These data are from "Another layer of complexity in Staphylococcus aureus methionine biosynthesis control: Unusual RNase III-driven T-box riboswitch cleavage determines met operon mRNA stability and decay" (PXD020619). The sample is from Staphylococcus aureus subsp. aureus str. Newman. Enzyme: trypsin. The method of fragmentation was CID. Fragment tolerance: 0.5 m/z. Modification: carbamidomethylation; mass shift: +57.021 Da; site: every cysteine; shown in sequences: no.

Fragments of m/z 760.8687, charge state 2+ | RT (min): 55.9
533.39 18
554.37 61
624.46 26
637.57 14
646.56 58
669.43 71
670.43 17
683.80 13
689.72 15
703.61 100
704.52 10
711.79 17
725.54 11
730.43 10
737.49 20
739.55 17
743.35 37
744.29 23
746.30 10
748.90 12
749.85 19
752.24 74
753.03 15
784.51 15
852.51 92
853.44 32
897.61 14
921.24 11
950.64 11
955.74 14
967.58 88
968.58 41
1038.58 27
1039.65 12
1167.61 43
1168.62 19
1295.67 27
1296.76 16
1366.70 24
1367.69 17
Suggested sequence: DINR(+10.01)DIDDAEQAK(+8.01) - 99%
PTMs: a heavy SILAC label on R4 and a heavy SILAC label on K13; Elemental formula: C48[13C]12H99N13[15N]6O26; Calculated monoisotopic mass: 1519.7233 Da; Taxon: Staphylococcus aureus; Measured neutral mass: 1519.723 Da; Order not fixed by the main ion series: I2-D5
Peak assignments:
533.39 18 none
554.37 61 y5
624.46 26 b5
637.57 14 none
646.56 58 none
669.43 71 y6
670.43 17 y6 iso1
683.80 13 none
689.72 15 none
703.61 100 y12^2
704.52 10 none
711.79 17 none
725.54 11 none
730.43 10 none
737.49 20 b6
739.55 17 none
743.35 37 none
744.29 23 none
746.30 10 none
748.90 12 none
749.85 19 none
752.24 74 precursor-18^2
753.03 15 none
784.51 15 y7
852.51 92 b7
853.44 32 b7 iso1
897.61 14 y8
921.24 11 none
950.64 11 none
955.74 14 none
967.58 88 b8
968.58 41 b8 iso1
1038.58 27 b9
1039.65 12 b9 iso1
1167.61 43 b10
1168.62 19 b10 iso1
1295.67 27 b11
1296.76 16 b11 iso1
1366.70 24 b12
1367.69 17 b12 iso1